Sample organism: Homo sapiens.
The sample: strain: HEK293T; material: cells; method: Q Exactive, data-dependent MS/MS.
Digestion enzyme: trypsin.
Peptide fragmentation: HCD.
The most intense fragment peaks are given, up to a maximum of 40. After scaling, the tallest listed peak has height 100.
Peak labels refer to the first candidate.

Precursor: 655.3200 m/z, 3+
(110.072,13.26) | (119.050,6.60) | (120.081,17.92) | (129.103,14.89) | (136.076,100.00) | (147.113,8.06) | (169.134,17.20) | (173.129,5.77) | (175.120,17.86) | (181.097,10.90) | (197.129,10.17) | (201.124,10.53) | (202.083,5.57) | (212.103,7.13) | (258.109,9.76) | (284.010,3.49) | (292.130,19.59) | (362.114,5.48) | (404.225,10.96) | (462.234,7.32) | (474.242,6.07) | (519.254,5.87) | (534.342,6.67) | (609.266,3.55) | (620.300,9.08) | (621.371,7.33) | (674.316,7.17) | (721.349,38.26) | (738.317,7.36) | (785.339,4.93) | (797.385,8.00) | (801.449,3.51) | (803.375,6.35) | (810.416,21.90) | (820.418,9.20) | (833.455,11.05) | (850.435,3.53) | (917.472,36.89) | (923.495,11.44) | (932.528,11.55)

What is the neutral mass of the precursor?
The calculation (m/z − 1.00728) × 3 returns 1962.938 Da.

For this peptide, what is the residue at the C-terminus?
That is arginine (R).

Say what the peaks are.
175.120 y1 +R
404.225 y3 +TQ
519.254 y4 +D
620.300 y5 +T
721.349 y6 +T
820.418 y7 +V
917.472 y8 +P
292.130 b2 +YQ
797.385 b7
169.134 int(PV-28)
173.129 int(LS-28)
197.129 int(PV)
201.124 int(LS)
136.076 imm. Y

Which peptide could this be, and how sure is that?
1) YQYLSAAYSPVTTDTQR [99%]

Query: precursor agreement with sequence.
Theory gives m/z 655.3181; the error is then +3.0 ppm.

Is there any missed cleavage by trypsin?
None present.